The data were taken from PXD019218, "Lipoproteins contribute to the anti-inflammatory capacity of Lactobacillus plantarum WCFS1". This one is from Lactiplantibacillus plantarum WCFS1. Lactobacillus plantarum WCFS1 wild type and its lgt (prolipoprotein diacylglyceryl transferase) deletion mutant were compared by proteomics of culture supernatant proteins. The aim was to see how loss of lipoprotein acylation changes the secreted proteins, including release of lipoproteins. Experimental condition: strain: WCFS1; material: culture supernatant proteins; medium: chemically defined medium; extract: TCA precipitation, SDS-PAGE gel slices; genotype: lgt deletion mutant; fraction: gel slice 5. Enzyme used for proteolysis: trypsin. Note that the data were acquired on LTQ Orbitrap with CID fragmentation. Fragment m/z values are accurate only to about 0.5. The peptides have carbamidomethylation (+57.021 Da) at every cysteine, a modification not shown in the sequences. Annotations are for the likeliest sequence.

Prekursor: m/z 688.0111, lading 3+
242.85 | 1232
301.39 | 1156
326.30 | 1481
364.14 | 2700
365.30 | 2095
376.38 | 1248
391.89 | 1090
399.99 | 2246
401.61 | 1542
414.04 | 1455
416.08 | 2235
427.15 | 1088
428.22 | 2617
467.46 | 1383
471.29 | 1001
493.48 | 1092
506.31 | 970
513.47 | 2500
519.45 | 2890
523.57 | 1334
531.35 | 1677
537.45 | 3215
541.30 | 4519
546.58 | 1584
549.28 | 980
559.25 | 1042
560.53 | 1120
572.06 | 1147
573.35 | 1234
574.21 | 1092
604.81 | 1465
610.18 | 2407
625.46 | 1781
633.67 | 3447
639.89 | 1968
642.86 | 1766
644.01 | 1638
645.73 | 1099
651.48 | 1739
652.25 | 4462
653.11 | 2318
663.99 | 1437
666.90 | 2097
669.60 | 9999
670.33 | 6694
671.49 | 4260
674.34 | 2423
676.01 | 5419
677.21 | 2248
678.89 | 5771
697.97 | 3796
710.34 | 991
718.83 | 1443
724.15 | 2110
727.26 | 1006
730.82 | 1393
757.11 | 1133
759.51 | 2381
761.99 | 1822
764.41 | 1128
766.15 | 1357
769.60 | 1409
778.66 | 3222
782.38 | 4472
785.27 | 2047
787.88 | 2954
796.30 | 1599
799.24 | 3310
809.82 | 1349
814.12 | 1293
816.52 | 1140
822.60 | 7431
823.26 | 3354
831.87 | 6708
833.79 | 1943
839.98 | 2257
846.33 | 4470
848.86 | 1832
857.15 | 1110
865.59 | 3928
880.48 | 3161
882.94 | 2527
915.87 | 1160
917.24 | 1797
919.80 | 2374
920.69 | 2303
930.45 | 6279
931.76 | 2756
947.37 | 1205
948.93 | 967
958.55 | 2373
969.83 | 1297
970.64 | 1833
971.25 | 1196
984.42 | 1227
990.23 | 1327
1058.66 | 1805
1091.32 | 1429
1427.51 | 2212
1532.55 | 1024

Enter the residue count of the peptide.
20 amino acid residues.

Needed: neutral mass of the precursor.
A neutral mass of 2061.011 Da follows from (m/z − 1.00728) × 3.

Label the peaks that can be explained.
531.35 [y5]; 759.51 [y7 +DL]; 846.33 [y8 +S]; 947.37 [y9 +T]; 546.58 [y11++ +SG]; 1058.66 [b10]; 652.25 [b13++ +GTS]; 831.87 [b16++ +DLM]; 958.55 [b19++ +PVG]

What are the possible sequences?
1) SDTKPQTNVSGTSDLMPVGK [very strong, 99%]